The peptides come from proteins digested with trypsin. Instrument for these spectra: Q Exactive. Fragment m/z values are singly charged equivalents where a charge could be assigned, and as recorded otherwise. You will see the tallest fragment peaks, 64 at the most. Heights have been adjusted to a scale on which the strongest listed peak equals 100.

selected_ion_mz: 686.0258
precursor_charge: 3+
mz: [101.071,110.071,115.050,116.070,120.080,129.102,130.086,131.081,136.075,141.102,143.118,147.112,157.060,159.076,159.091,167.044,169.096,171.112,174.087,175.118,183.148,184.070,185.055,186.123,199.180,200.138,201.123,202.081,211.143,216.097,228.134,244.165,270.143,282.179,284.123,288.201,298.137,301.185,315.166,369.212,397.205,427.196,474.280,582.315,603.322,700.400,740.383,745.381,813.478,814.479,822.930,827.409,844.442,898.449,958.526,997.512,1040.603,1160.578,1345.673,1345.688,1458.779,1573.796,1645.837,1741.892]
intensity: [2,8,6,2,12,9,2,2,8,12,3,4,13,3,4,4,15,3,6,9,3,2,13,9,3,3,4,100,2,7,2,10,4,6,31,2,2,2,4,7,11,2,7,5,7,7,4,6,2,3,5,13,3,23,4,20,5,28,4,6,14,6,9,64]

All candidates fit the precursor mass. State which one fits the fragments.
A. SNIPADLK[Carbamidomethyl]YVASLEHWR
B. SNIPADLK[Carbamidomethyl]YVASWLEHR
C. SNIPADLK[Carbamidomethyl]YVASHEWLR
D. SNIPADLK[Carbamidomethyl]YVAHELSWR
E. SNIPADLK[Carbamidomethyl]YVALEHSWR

The answer is C, SNIPADLK[Carbamidomethyl]YVASHEWLR. Count the b and y ions that match: 13 for A, 13 for B, 16 for C, 12 for D and 12 for E.

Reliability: fairly confident
Peak identities:
202.081: b(2)
1741.892: y(14)
284.123: int PAD
1160.578: y(9)
898.449: y(7)
997.512: y(8)
169.096: int PA
1458.779: y(11)
827.409: y(6)
185.055: b(2)-17
141.102: int PA-28
397.205: int IPAD
175.118: y(1)
110.071: immonium H
136.075: immonium Y
474.280: y(3)
603.322: y(4)
1345.688: y(10)
745.381: int PADLK[Carbamidomethyl]Y
174.087: a(2)
282.179: int IPA
1573.796: y(12)
822.930: y(13)^2
740.383: y(5)
315.166: b(3)
159.091: immonium W
159.076: int AS
200.138: int NI-28
171.112: int VA
143.118: int VA-28
183.148: int IP-28
288.201: y(2)
228.134: int NI
131.081: int AS-28
298.137: b(3)-17
184.070: b(2)-18
211.143: int IP